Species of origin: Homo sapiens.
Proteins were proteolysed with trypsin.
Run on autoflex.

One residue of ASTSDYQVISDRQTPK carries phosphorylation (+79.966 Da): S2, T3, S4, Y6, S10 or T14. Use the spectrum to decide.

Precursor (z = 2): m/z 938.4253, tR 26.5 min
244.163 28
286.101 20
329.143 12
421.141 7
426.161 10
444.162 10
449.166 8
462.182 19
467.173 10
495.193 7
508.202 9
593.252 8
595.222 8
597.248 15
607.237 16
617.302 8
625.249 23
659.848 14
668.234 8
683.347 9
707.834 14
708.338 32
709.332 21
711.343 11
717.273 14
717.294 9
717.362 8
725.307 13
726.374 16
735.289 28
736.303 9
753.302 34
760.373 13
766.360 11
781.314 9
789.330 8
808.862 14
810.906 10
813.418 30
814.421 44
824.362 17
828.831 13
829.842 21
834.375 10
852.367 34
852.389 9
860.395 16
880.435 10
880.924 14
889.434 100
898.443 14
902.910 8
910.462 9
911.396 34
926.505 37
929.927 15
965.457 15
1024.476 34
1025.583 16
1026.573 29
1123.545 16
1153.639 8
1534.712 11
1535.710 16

y5 at 709.332 and y6 at 824.362 will fit T14 but will not fit S10. b7 at 753.302, b8 at 852.367 and y7 at 911.396 can be matched with the modification on T14, but not with it on Y6. Ion(s) b7 at 753.302, b8 at 852.367 and y7 at 911.396: match for T14, no match for S4. The answer is T14, corresponding to ASTSDYQVISDRQT[Phospho]PK.

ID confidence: very high
Ions assigned: 244.163 y2, 329.143 b4-H2O, 444.162 b5-H2O, 462.182 b5, 467.173 internal TSDY, 597.248 a6, 607.237 b6-H2O, 617.302 y10-H2O^2+, 625.249 b6, 707.834 y11^2+, 709.332 y5, 725.307 a7, 726.374 y6-H3PO4, 735.289 b7-H2O, 753.302 b7, 808.862 y13^2+, 813.418 y7-H3PO4, 824.362 y6, 834.375 b8-H2O, 852.367 b8, 889.434 precursor-H3PO4^2+, 902.910 y15^2+, 911.396 y7, 926.505 y8-H3PO4, 929.927 precursor-NH3^2+, 965.457 b9, 1024.476 y8, 1025.583 y9-H3PO4, 1123.545 y9, 1153.639 y10-H3PO4, 1534.712 b14-H3PO4, 1535.710 b14-H3PO4 isotope